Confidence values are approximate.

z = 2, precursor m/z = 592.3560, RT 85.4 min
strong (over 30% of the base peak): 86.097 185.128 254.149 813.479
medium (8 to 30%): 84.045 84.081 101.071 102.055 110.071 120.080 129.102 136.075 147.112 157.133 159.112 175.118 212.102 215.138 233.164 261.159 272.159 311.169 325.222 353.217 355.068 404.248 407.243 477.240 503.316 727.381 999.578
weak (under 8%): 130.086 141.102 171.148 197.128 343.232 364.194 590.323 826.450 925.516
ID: LASVPNVVGSLK (0.99)
Modifications: none
Elemental formula: C53H94N14O16
Monoisotopic mass: 1182.6972 Da
Precursor error: +0.2 ppm
Intensity explained: 68%
Cleavages seen: 6 of 11
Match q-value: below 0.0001
Protein: Leucine rich repeat containing 47 (LRRC47, A0A671U3E4)
Residues: 87-98
Species: Sparus aurata
Measured neutral mass: 1182.697 Da
Annotation: K-NH3 immonium = 84.08; L/I immonium = 86.10; y1-H2O = 129.10; y1-NH3 = 130.09; y1 = 147.11; a2 = 157.13; b2 = 185.13; VP internal = 197.13; PN internal = 212.10; b3-H2O = 254.15; b3 = 272.16; VPN internal = 311.17; b4-H2O = 353.22; y4 = 404.25; y8++ = 407.24; y5 = 503.32; y8 = 813.48; y10 = 999.58

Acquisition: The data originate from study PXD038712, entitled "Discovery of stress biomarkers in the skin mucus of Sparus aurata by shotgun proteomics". Material from Sparus aurata was analysed. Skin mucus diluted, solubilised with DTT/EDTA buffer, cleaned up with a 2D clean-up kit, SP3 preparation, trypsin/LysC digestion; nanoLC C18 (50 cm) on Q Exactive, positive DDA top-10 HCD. Protein cleavage by trypsin. MS used: Q Exactive.